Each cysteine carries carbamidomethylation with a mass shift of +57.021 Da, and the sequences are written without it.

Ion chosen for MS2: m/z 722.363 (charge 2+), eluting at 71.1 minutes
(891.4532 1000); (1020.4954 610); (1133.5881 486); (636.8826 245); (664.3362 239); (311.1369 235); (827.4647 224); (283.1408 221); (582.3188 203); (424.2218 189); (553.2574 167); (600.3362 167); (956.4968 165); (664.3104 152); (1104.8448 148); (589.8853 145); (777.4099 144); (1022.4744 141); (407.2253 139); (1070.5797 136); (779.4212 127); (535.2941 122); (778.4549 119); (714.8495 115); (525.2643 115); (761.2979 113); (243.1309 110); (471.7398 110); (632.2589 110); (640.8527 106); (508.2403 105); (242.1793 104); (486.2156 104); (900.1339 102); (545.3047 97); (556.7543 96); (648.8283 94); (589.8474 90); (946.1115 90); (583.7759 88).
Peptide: FYLENLEQM(ox)IK
Confidence in the match: confident
Molecular formula: C66H102N14O20S
Matched intensity: 57%
Backbone bonds with an ion: 8 of 10
Source protein: Nucleolar complex protein 3 homolog (NOC3L, A0A3Q1NA56)
Taxon: Bos taurus
Precursor neutral mass: 1442.711 Da
Order taken from the database: M9-K11
Interpreted peaks: y3 +M(ox)IK at 407.2253, y4 +Q at 535.2941, y5 +E at 664.3362, y6 +L at 777.4099, y7 +N at 891.4532, y8 +E at 1020.4954, y9 +L at 1133.5881, y10++ +Y at 648.8283, b2 +FY at 311.1369, b3 +L at 424.2218, b4 +E at 553.2574, y8-CH4SO at 956.4968, a2 at 283.1408, a4 at 525.2643, internal-LE at 243.1309, internal-ENLE at 486.2156

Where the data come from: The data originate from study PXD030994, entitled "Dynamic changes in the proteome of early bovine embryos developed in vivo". organism=Bos taurus. Digested with trypsin. For these measurements the instrument was timsTOF Pro.